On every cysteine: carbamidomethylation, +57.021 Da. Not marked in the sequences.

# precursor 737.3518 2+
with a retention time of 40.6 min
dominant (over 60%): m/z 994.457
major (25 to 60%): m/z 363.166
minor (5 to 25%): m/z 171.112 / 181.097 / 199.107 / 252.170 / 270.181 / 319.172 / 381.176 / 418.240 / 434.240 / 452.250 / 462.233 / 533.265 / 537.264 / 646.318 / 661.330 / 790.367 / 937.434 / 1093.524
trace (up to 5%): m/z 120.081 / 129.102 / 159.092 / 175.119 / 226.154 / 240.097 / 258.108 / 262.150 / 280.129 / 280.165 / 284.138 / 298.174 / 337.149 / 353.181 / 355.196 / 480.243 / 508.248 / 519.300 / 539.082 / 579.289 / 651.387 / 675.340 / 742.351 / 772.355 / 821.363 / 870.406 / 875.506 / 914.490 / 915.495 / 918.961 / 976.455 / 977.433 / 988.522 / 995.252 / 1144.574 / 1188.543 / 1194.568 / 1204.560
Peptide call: [-17.0265]-QAPTVGFEQDVGSR (0.99)
Modifications: cyclisation to pyroglutamate on the N-terminus; Formula: C63H96N18O23; Monoisotopic mass: 1472.6896 Da; Mass error: -0.4 ppm; Intensity explained: 85%; Bond coverage: 12 of 13; From protein: CMP-N-acetylneuraminate-beta-galactosamide-alpha-2,3-sialyltransferase 2 (ST3GAL2, Q16842); Protein positions: 181-194; Taxon: Homo sapiens; Order not fixed by the main ion series: Q1-A2
Peak assignments: y1 = 175.119, y2 = 262.150, y3 = 319.172, y4 = 418.240, y5 = 533.265, y6 = 661.330, y7 = 790.367, y8 = 937.434, y9 = 994.457, y10 = 1093.524, y11 = 1194.568, y12^2+ = 646.318, b3 = 280.129, b4 = 381.176, b5 = 480.243, b6 = 537.264, y7-H2O = 772.355, y9-H2O = 976.455, y9-NH3 = 977.433, b4-H2O = 363.166, b5-H2O = 462.233, a4 = 353.181, a5 = 452.250, internal PT-CO = 171.112, internal PT-H2O = 181.097, internal PT = 199.107, internal EQ-H2O = 240.097, internal EQ = 258.108, internal PTV-H2O = 280.165, internal PTV = 298.174, internal PTVG = 355.196, immonium F = 120.081

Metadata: This one is from Homo sapiens. Fragmentation: HCD.